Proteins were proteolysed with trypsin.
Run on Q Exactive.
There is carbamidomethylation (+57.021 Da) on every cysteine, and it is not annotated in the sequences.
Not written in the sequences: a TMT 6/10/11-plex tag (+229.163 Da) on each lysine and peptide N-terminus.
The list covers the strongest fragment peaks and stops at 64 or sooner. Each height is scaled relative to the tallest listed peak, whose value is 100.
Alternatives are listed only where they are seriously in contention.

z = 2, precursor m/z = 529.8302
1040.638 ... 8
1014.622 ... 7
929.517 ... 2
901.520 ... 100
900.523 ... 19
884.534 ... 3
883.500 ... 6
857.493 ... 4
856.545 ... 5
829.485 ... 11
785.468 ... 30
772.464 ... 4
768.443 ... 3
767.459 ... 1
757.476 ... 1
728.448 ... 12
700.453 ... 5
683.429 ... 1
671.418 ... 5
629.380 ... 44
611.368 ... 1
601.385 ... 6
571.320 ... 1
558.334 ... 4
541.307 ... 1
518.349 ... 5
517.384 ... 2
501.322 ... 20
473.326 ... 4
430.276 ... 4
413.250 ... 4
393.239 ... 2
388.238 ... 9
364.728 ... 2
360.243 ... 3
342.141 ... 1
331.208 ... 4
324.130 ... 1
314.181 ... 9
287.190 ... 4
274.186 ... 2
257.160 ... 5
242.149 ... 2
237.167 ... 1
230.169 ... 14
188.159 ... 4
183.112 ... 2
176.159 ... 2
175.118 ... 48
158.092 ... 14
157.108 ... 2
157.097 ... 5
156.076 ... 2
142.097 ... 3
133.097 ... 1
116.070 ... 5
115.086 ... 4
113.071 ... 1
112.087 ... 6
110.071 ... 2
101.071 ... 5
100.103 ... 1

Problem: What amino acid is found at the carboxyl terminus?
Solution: Arginine [R].

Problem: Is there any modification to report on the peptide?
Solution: No modification to report.

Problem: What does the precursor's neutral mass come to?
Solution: With 1.00728 as the proton mass, (m/z − 1.00728) × 2 = 1057.646 Da.

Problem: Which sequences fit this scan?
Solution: GTLQVGVR, probability 0.99

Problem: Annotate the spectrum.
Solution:
Q immonium 101.071
R-NH3 immonium 112.087
internal VG 157.097
y1-H2O 157.108
y1-NH3 158.092
y1 175.118
cleaved tag 230.169
internal LQ 242.149
y2-NH3 257.160
y2 274.186
b1 287.190
y3-NH3 314.181
y3 331.208
a2 360.243
b2 388.238
y4-NH3 413.250
y4 430.276
a3 473.326
b3 501.322
y5-NH3 541.307
y5 558.334
a4 601.385
b4-H2O 611.368
b4 629.380
y6 671.418
a5 700.453
b5 728.448
a6 757.476
b6-H2O 767.459
b6-NH3 768.443
y7 772.464
b6 785.468
a7 856.545
b7 884.534